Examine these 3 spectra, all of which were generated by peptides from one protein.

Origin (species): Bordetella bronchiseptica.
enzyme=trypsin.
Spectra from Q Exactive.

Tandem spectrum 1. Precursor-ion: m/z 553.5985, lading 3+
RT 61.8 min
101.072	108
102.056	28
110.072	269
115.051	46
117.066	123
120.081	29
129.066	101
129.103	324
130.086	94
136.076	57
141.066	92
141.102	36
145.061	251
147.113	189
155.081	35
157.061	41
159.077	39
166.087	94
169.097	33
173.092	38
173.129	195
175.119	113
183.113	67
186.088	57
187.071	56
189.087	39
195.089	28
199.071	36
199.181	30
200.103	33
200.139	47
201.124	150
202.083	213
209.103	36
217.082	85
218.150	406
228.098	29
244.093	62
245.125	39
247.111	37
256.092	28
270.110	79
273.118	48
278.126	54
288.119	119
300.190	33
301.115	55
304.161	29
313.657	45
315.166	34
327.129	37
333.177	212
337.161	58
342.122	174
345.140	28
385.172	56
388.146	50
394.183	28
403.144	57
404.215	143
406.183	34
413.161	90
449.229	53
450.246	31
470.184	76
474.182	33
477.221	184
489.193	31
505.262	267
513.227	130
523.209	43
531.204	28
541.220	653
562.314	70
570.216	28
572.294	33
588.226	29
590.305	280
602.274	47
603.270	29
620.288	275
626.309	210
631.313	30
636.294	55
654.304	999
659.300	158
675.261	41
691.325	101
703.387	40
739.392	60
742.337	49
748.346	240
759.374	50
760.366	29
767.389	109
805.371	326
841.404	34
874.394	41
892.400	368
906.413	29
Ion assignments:
- y1, 147.113
- y2, 218.150
- y3, 333.177
- y4, 404.215
- y5, 505.262
- y6, 620.288
- y7, 691.325
- y8, 748.346
- y9, 805.371
- y10, 892.400
- b3, 342.122
- b4, 413.161
- b5, 470.184
- b6, 541.220
- b7, 654.304
- b8, 767.389
- y1-H2O, 129.103
- y1-NH3, 130.086
- y2-H2O, 200.139
- y2-NH3, 201.124
- y3-H2O, 315.166
- y6-H2O, 602.274
- y6-NH3, 603.270
- y7-H2O++, 337.161
- y9-H2O++, 394.183
- y10-H2O, 874.394
- b2-CH4SO, 141.066
- b3-CH4SO, 278.126
- b5-CH4SO, 406.183
- b6-CH4SO, 477.221
- b6-H2O, 523.209
- b7-CH4SO, 590.305
- b7-H2O, 636.294
- b8-CH4SO, 703.387
- a6, 513.227
- a7, 626.309
- a8, 739.392
- int(AG-CO), 101.072
- int(GG), 115.051
- int(SG-CO), 117.066
- int(AG), 129.066
- int(SG), 145.061
- int(TA-H2O), 155.081
- int(AD-CO), 159.077
- int(TA), 173.092
- int(GGA), 186.088
- int(AD), 187.071
- int(DT-CO), 189.087
- int(GH), 195.089
- int(DT-H2O), 199.071
- int(AGA), 200.103
- int(SGG), 202.083
- int(HA), 209.103
- int(DT), 217.082
- int(GAD), 244.093
- int(ADT-H2O), 270.110
- int(SGGA), 273.118
- int(ADT), 288.119
- int(GGAD), 301.115
- int(GADT), 345.140
- int(DTAD), 403.144
- imm(H), 110.072
Matches:
- M(+15.99)GHAGALISGGADTADAK	99%

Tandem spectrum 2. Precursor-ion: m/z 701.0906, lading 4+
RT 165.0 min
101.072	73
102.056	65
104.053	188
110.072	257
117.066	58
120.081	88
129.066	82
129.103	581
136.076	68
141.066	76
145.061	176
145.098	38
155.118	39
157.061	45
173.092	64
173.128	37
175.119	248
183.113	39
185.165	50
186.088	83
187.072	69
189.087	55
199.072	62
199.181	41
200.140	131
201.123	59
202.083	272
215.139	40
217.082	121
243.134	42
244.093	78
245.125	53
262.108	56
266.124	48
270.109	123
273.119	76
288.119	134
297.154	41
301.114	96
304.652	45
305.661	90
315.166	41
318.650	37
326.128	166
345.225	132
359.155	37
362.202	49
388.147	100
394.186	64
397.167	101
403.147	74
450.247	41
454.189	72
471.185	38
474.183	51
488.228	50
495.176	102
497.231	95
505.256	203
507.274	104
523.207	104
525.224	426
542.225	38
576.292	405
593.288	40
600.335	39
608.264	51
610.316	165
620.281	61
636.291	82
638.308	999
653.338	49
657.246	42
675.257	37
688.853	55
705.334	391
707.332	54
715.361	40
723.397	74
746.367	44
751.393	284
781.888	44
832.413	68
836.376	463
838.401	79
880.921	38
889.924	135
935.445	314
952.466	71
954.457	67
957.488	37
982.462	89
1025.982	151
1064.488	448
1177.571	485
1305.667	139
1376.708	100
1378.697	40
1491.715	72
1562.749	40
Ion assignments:
- y1, 175.119
- y3, 345.225
- y4, 505.256
- y5, 576.292
- y6, 705.334
- y7, 836.376
- y8, 935.445
- y9, 1064.488
- y10, 1177.571
- y11, 1305.667
- y11++, 653.338
- y12, 1376.708
- y12++, 688.853
- y13++, 746.367
- y14++, 781.888
- y15++, 832.413
- y16++, 889.924
- y19++, 982.462
- y20++, 1025.982
- b3, 326.128
- b4, 397.167
- b5, 454.189
- b6, 525.224
- b7, 638.308
- b8, 751.393
- b11, 952.466
- y4-NH3, 488.228
- y16-H2O++, 880.921
- a6, 497.231
- a7, 610.316
- a8, 723.397
- int(AG-CO), 101.072
- int(SG-CO), 117.066
- int(AG), 129.066
- int(SG), 145.061
- int(TA-CO), 145.098
- int(TA), 173.092
- int(IS-CO), 173.128
- int(IS-H2O), 183.113
- int(GGA), 186.088
- int(AD), 187.072
- int(DT-CO), 189.087
- int(DT-H2O), 199.072
- int(AK), 200.140
- int(IS), 201.123
- int(SGG), 202.083
- int(LE-CO), 215.139
- int(DT), 217.082
- int(LE), 243.134
- int(GAD), 244.093
- int(GHA), 266.124
- int(ADT-H2O), 270.109
- int(SGGA), 273.119
- int(ADT), 288.119
- int(GGAD), 301.114
- int(DAK), 315.166
- int(ADTA), 359.155
- int(DTAD), 403.147
- imm(E), 102.056
- imm(M), 104.053
- imm(H), 110.072
Matches:
- MGHAGALISGGADTADAKLEVMEAC(+57.02)GIR	99%

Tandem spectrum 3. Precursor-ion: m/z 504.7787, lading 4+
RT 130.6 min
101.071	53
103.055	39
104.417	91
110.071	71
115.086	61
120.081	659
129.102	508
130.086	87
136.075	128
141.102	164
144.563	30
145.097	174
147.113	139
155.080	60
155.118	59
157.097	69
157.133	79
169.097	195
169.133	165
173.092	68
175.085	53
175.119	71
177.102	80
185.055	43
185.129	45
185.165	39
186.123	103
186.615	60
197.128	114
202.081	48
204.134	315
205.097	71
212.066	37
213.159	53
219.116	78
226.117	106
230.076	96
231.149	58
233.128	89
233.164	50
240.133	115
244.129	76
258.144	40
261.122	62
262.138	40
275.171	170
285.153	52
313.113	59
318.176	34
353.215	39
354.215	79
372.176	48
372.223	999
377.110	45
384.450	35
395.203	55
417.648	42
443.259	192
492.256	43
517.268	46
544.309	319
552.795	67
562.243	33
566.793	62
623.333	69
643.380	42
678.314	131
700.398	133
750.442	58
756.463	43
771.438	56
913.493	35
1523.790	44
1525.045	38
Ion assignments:
- y1, 147.113
- y2, 204.134
- y3, 275.171
- y4, 372.223
- y4++, 186.615
- y5, 443.259
- y6, 544.309
- y7, 643.380
- y8, 700.398
- y9, 771.438
- b2, 230.076
- b3, 377.110
- b10++, 566.793
- b11++, 623.333
- y1-H2O, 129.102
- y1-NH3, 130.086
- y2-H2O, 186.123
- y3-NH3, 258.144
- y4-H2O, 354.215
- b2-H2O, 212.066
- b3-CH4SO, 313.113
- a2, 202.081
- int(AP-CO), 141.102
- int(TA-CO), 145.097
- int(TA-H2O), 155.080
- int(VG), 157.097
- int(IA-CO), 157.133
- int(AP), 169.097
- int(PV-CO), 169.133
- int(TA), 173.092
- int(GF-CO), 177.102
- int(IA), 185.129
- int(PV), 197.128
- int(GF), 205.097
- int(PAG), 226.117
- int(APA), 240.133
- int(PVVG), 353.215
- imm(F), 120.081
Matches:
- DNM(+15.99)KKPVVGFIAGVTAPAGK	99%

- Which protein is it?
  Succinate--CoA ligase [ADP-forming] subunit alpha (sucD, A0ABR4RC28).

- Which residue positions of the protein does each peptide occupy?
  DNMKKPVVGFIAGVTAPAGK (229-248), MGHAGALISGGADTADAK (250-267), MGHAGALISGGADTADAKLEVMEACGIR (250-277).

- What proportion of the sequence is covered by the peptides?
  The sequence coverage is 48 of 293 residues, equal to 16%.